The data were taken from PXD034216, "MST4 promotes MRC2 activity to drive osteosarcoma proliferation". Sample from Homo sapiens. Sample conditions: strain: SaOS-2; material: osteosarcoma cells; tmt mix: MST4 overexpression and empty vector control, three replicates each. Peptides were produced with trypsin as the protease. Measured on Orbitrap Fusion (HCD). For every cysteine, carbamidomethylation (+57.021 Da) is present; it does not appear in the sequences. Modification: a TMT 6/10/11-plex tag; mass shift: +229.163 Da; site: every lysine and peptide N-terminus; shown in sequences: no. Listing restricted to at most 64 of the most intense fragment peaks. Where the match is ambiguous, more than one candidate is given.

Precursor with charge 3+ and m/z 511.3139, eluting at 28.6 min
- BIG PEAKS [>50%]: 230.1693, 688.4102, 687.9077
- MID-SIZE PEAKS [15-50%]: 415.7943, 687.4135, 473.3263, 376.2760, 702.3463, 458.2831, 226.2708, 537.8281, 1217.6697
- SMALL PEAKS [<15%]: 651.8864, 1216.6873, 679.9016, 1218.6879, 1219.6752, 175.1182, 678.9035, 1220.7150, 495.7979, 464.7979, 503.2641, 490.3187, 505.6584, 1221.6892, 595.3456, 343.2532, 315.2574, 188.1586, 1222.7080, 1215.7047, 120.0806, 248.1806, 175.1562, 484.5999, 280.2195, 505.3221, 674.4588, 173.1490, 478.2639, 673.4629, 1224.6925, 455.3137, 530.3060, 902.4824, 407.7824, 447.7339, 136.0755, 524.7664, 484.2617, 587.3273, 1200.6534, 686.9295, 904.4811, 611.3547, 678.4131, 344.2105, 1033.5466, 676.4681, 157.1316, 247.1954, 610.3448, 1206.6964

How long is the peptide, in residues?
A total of 7 residues.

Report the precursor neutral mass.
The neutral mass is 1530.920 Da, from (m/z − 1.00728) × 3.

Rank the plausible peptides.
LN(+0.98)EDKPK (very strong, 99%)

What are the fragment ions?
376.2760 y1, 473.3263 y2, 415.7943 y3^2, 537.8281 y5^2, 595.3456 y6^2, 343.2532 b1, 458.2831 b2, 587.3273 b3, 702.3463 b4, 530.3060 b5^2, 455.3137 y2-H2O, 464.7979 y4-NH3^2, 315.2574 a1, 230.1693 intact tag

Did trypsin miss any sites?
None.

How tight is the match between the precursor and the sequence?
The calculated m/z comes out at 511.3148, for an error of -1.8 ppm.

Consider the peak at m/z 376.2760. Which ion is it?
The ion observed at m/z 376.2760 is y1. It represents the last residue (K), charge 1+.

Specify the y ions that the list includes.
y1, y2, y3, y5 and y6.